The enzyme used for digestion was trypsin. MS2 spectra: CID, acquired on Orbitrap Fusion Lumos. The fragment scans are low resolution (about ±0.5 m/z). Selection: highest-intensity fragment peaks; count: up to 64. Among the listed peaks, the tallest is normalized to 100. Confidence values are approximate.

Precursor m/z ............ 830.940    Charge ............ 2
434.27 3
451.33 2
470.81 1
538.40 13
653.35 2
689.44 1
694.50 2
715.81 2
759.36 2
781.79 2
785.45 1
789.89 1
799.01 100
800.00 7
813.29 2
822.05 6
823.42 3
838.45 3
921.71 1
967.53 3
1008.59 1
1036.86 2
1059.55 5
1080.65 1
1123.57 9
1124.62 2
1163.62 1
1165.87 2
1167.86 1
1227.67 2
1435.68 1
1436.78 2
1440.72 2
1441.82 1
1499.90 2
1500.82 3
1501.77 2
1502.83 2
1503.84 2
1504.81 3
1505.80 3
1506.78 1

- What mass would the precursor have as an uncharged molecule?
  Neutral mass: 1659.865 Da; formula: (m/z − 1.00728) × 2.

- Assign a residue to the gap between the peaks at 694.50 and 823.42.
  Gap of 128.92 observed, consistent with residue mass 129.04 for glutamate (E).

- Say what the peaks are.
  y1 451.33
y2 538.40
y5 838.45
y6 967.53
y8 1227.67
b3 694.50
b4 823.42
b7 1123.57
precursor-H2O²⁺ 822.05
b7 M+1 1124.62

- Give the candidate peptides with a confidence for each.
  [TMTpro]-EM[Oxidation]LEGQDSK[TMTpro]
Chance of being right: 0.99